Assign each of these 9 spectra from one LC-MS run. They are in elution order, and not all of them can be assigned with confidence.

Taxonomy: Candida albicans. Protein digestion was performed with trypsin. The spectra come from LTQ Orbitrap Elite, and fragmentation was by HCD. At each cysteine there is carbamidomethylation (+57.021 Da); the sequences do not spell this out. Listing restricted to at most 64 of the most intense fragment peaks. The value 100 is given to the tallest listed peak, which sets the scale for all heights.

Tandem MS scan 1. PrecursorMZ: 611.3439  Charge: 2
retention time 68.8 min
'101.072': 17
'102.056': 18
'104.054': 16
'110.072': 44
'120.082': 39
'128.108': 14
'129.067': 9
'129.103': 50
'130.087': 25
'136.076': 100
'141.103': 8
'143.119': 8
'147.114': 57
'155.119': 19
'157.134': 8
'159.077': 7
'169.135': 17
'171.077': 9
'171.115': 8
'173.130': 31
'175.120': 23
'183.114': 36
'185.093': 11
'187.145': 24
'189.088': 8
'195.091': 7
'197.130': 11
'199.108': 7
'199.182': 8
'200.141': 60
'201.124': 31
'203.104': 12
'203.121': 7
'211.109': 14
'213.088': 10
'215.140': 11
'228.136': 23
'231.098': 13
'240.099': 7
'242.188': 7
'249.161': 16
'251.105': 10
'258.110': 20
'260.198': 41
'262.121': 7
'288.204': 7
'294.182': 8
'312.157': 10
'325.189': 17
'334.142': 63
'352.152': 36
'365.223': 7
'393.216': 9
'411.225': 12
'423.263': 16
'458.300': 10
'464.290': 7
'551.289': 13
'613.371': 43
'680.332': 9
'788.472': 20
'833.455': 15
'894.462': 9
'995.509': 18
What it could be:
  VTETPVQVAFK isolated at M+3 - fairly high
Modifications: none; Bonds covered: 6 of 10; Order not fixed by the main ion series: V1-T2, E3-T4, P5-Q7
Peak identities:
101.072 → Imm-Q
102.056 → Imm-E
120.082 → Imm-F
129.103 → y1-18
130.087 → y1-17
147.114 → y1
173.130 → a2
183.114 → b2-18
201.124 → b2
294.182 → y2
312.157 → b3-18
325.189 → int PVQ
365.223 → y3
464.290 → y4
788.472 → y7

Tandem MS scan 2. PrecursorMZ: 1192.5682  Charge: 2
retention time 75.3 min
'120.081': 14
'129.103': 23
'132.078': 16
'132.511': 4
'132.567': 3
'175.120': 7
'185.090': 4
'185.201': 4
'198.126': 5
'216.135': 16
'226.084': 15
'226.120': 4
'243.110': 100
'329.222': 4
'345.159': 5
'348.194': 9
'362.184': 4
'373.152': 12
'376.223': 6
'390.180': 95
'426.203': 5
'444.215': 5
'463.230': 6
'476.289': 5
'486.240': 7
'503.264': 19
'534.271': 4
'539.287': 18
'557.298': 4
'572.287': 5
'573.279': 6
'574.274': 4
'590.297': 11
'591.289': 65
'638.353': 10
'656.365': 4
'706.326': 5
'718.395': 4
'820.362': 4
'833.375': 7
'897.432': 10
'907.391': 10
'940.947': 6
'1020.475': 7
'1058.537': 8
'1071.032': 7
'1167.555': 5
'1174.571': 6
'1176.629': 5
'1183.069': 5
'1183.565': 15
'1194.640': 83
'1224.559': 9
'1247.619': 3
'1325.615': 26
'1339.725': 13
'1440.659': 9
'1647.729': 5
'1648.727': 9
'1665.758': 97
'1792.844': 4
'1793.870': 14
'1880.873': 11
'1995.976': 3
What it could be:
  NQFLSKPQDTGFLSNDGAGGSSR isolated at M+1 - high
Modifications: none; Bonds covered: 17 of 22; Organism: Candida albicans; Order not fixed by the main ion series: N1-Q2, P7-Q8, G19-S22
Peak identities:
120.081 → Imm-F
175.120 → y1
198.126 → int PQ-28
216.135 → int SK
226.084 → b2-17
226.120 → int PQ
243.110 → b2
329.222 → int LSK
348.194 → int FLS
362.184 → a3
373.152 → b3-17
390.180 → b3
463.230 → y5
476.289 → int FLSK
486.240 → b4-17
503.264 → b4
534.271 → y6
572.287 → b5-18
573.279 → y7-18
590.297 → b5
591.289 → y7
706.326 → y8
718.395 → b6
820.362 → y9
833.375 → y17^2+
897.432 → y18^2+
907.391 → y10
940.947 → y19^2+
1020.475 → y11
1058.537 → b9
1071.032 → y21^2+
1167.555 → y12
1183.069 → precursor-18^2+
1183.565 → precursor-17^2+
1224.559 → y13
1325.615 → y14
1440.659 → y15
1647.729 → y17-18
1648.727 → y17-17
1665.758 → y17
1792.844 → b16
1793.870 → y18
1880.873 → y19

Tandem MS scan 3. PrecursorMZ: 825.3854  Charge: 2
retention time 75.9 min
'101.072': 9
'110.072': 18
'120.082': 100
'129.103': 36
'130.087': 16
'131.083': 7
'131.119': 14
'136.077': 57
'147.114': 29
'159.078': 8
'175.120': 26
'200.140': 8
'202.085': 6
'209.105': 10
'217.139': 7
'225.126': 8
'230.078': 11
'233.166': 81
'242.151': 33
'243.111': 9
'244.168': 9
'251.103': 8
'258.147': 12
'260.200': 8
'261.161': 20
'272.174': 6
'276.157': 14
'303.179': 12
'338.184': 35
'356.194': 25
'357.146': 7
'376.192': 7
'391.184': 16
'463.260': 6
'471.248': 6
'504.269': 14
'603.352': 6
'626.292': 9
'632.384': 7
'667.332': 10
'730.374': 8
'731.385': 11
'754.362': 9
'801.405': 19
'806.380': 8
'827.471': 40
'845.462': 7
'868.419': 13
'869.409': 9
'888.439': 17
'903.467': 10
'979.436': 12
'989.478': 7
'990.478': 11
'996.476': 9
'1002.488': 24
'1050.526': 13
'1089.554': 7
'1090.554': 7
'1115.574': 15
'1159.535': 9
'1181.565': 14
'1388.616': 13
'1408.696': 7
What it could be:
  FIDNYQNSYLDEK isolated at M+1 - high
Modifications: none; Bonds covered: 11 of 12; Organism: Candida albicans; Order not fixed by the main ion series: F1-I2
Peak identities:
101.072 → Imm-Q
120.082 → Imm-F
129.103 → y1-18
130.087 → y1-17
136.077 → Imm-Y
147.114 → y1
202.085 → int NS
230.078 → int DN
233.166 → a2
243.111 → int QN
251.103 → int SY
258.147 → y2-18
261.161 → b2
276.157 → y2
376.192 → b3
391.184 → y3
504.269 → y4
667.332 → y5
754.362 → y6
868.419 → y7
979.436 → y8-17
996.476 → y8
1159.535 → y9
1388.616 → y11

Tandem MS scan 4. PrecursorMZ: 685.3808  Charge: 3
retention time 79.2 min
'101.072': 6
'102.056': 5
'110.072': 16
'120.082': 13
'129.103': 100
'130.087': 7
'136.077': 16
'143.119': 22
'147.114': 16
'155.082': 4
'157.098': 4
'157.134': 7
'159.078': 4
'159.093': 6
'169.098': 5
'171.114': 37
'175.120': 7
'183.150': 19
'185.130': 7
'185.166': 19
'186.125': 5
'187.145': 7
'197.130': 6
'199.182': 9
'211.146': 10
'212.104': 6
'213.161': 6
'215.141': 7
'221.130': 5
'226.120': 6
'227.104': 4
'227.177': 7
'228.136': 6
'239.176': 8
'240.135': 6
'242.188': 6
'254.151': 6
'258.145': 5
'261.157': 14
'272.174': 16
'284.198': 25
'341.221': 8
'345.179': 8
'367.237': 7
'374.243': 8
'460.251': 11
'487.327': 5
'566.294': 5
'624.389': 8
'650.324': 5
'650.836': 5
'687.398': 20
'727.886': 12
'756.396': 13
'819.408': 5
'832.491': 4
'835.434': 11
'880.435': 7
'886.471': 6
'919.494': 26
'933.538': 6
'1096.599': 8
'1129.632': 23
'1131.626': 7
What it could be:
  VAIVGTGPGGFYTAHHLLNK isolated at M+2 - high
Modifications: none; Bonds covered: 13 of 19; Organism: Candida albicans; Order not fixed by the main ion series: V1-A2, G5-T6, P8-F11, A14-H15
Peak identities:
110.072 → Imm-H
120.082 → Imm-F
129.103 → y1-18
130.087 → y1-17
136.077 → Imm-Y
143.119 → a2
147.114 → y1
171.114 → b2
212.104 → int GPG
240.135 → int VGT-18
258.145 → int VGT
261.157 → y2
284.198 → b3
341.221 → int LLN
374.243 → y3
487.327 → y4
624.389 → y5
727.886 → y13^2+
756.396 → y14^2+
832.491 → y7
835.434 → y16^2+
933.538 → y8
1096.599 → y9

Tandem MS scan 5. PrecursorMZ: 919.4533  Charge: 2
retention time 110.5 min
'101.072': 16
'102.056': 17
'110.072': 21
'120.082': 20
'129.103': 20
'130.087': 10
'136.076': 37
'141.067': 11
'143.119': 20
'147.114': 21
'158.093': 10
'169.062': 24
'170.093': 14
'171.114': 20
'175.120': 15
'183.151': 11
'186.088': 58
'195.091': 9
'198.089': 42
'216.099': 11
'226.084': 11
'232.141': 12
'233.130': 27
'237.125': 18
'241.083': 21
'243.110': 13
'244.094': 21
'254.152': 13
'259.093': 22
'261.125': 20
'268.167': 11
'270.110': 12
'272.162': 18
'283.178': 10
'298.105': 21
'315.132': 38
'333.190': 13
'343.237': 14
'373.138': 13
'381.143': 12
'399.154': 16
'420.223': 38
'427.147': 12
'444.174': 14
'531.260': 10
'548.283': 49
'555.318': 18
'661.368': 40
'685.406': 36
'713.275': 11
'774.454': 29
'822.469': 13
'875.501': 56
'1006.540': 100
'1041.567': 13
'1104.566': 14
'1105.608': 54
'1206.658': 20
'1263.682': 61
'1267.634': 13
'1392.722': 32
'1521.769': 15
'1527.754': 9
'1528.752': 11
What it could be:
  ANEEEGTVMTLIQSTGR isolated at M+2 - high
Modifications: none; Bonds covered: 15 of 16; Organism: Candida albicans; Order not fixed by the main ion series: A1-N2
Peak identities:
101.072 → Imm-Q
102.056 → Imm-E
158.093 → a2
169.062 → b2-17
175.120 → y1
186.088 → b2
198.089 → int QS-18
216.099 → int QS
226.084 → int NE-18
232.141 → y2
241.083 → int EE-18
244.094 → int NE
259.093 → int EE
298.105 → b3-17
315.132 → b3
333.190 → y3
373.138 → int NEE
420.223 → y4
427.147 → b4-17
444.174 → b4
531.260 → y5-17
548.283 → y5
661.368 → y6
713.275 → b7-18
774.454 → y7
875.501 → y8
1006.540 → y9
1105.608 → y10
1206.658 → y11
1263.682 → y12
1392.722 → y13
1521.769 → y14

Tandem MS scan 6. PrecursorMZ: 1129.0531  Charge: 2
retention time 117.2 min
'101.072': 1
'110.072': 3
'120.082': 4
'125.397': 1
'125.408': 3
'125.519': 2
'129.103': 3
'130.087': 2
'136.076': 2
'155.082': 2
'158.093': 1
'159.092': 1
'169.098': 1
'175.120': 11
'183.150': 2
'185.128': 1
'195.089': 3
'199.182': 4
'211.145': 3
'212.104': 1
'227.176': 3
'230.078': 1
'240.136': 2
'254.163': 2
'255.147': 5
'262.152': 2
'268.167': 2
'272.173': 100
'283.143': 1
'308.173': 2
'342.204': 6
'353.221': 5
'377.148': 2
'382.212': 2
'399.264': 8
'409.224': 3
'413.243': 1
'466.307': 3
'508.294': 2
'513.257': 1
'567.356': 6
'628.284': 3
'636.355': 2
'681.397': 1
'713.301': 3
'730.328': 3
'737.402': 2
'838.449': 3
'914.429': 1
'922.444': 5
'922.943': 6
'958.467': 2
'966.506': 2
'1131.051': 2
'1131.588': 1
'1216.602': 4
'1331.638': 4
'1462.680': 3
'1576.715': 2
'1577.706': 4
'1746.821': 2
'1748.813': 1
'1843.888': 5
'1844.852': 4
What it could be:
  LIDAPGLNMDSYQTTQVFSR isolated at M+1 - fairly high
  LIDAPGLN(deam)MDSYQTTQVFSR - very low
Deamidation and a 13C precursor both add about 1 Da.
Modifications: none; Bonds covered: 16 of 19; Organism: Candida albicans; Order not fixed by the main ion series: G6-L7, S11-Y12
Peak identities under the best match:
101.072 → Imm-Q
120.082 → Imm-F
136.076 → Imm-Y
158.093 → y1-17
175.120 → y1
199.182 → a2
227.176 → b2
262.152 → y2
268.167 → int PGL
342.204 → b3
382.212 → int PGLN
409.224 → y3
413.243 → b4
508.294 → y4
513.257 → int PGLNM
628.284 → int PGLNMD
636.355 → y5
737.402 → y6
838.449 → y7
922.444 → y16^2+
922.943 → y16^2+ 13C
966.506 → y8
1216.602 → y10
1331.638 → y11
1462.680 → y12
1576.715 → y13
1577.706 → y13 13C
1746.821 → y15
1748.813 → b16
1843.888 → y16

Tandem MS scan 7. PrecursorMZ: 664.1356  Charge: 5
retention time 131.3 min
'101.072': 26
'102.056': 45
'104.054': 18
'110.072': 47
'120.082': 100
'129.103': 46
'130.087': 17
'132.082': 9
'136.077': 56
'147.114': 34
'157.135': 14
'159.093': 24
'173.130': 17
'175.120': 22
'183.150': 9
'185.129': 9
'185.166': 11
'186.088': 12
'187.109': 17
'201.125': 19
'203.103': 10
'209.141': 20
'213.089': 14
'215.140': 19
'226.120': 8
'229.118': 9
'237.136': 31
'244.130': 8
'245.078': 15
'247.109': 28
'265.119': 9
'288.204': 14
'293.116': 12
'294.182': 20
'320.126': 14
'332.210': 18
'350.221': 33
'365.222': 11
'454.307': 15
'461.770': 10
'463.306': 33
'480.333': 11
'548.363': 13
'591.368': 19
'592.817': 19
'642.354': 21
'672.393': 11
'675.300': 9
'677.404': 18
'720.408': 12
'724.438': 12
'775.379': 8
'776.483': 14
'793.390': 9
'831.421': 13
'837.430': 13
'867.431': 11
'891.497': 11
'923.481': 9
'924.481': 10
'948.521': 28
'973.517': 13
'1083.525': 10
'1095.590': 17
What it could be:
  HVILQESDEVDKMYDEVVFDHLHAVAFK isolated at M+3 - fairly high
Modifications: none; Bonds covered: 12 of 27; Organism: Candida albicans; Order not fixed by the main ion series: H1-V2, S7-V17, F19-D20, H21-L22, H23-V25
Peak identities:
101.072 → Imm-Q
102.056 → Imm-E
104.054 → Imm-M
110.072 → Imm-H
120.082 → Imm-F
129.103 → y1-18
130.087 → y1-17
136.077 → Imm-Y
147.114 → y1
201.125 → int EV-28
209.141 → a2
229.118 → int EV
237.136 → b2
244.130 → int DK
245.078 → int DE
294.182 → y2
332.210 → b3-18
350.221 → b3
365.222 → y3
454.307 → int VILQ
461.770 → y8^2+
463.306 → b4
591.368 → b5
592.817 → y10^2+
642.354 → y11^2+
672.393 → y6
720.408 → b6

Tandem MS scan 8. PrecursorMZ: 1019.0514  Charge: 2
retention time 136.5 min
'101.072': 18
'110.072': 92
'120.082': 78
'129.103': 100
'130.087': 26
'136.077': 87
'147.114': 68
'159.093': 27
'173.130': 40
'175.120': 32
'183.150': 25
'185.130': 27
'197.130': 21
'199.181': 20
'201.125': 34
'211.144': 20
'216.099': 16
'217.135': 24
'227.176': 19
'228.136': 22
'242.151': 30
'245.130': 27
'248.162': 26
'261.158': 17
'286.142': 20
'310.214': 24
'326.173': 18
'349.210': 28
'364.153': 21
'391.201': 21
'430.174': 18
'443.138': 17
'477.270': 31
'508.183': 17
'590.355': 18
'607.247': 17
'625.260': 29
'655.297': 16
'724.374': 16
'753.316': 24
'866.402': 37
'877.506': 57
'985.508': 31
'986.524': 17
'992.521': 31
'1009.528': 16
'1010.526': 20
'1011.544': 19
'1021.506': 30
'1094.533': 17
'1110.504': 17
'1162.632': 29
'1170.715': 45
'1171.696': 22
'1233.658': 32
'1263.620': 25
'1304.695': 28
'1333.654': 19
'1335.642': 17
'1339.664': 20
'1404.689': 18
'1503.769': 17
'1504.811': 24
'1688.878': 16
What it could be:
  EGHDSVQIPMILQITNIK isolated at M+1 - low
Peak identities:
101.072 → Imm-Q
110.072 → Imm-H
129.103 → y1-18
130.087 → y1-17
147.114 → y1
508.183 → b5-18
607.247 → b6-18
625.260 → b6
753.316 → b7
866.402 → b8
1009.528 → precursor-18^2+

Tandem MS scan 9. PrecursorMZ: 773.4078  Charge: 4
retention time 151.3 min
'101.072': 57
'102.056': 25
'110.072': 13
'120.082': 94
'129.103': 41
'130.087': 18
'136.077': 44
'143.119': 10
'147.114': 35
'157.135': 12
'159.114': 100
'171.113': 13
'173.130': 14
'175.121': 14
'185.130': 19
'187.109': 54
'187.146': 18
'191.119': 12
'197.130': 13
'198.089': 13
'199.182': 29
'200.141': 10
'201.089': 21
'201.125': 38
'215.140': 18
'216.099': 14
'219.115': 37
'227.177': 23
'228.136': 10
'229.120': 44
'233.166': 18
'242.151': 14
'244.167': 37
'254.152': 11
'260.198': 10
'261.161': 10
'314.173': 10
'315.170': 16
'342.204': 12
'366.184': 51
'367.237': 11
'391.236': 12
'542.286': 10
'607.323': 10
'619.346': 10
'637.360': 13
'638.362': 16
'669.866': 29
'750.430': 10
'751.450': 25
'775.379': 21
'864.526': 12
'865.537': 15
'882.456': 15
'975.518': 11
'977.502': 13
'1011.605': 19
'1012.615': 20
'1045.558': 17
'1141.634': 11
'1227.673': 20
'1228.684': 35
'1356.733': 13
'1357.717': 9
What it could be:
  VELAELTSIGNSLTINKN(deam)DDLTELDFPK - very low
  VELAELTSIGNSLTIN(deam)KNDDLTELDFPK - very low
  VELAELTSIGNSLTINKNDDLTELDFPK isolated at M+1 - very low
Deamidation and a 13C precursor both add about 1 Da.
Organism: Candida albicans
Peak identities under the best match:
102.056 → Imm-E
120.082 → Imm-F
129.103 → y1-18
130.087 → y1-17
147.114 → y1
201.125 → a2
229.120 → b2
244.167 → y2
314.173 → int ELA
315.170 → int NSL
342.204 → b3
366.184 → y6-17^2+
391.236 → y3
542.286 → b5
619.346 → y5
637.360 → b6-18
775.379 → y13^2+